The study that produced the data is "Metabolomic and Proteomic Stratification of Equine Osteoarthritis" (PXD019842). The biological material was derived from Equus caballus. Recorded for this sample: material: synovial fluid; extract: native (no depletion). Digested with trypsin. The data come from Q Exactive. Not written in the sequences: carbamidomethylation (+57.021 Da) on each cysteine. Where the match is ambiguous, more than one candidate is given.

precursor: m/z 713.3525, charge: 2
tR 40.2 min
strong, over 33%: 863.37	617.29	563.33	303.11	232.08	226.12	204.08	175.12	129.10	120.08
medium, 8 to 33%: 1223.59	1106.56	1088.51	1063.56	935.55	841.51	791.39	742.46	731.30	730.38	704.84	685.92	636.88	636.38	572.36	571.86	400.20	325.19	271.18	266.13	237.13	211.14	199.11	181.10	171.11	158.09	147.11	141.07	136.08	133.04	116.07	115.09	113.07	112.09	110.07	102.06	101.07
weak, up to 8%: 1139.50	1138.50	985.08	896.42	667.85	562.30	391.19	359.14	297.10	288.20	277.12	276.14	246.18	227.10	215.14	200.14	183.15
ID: CAAPLGGVDFQLR plus a sodium ion in place of a proton (+21.982 Da), site not determined
Confidence in the match: low
Explained peaks: 101.07 is immonium Q, 112.09 is immonium R-NH3, 120.08 is immonium F, 133.04 is a1, 158.09 is y1-NH3, 171.11 is int. LG, 175.12 is y1, 183.15 is int. PL-CO, 204.08 is a2, 211.14 is int. PL, 232.08 is b2, 271.18 is y2-NH3, 276.14 is int. FQ, 288.20 is y2, 303.11 is b3, 325.19 is int. PLGG, 562.30 is y10^2+, 563.33 is y4, 704.84 is precursor-NH3^2+, 863.37 is b9, 896.42 is y8-NH3, 1106.56 is y10-NH3, 1138.50 is b11, 1139.50 is b11 13C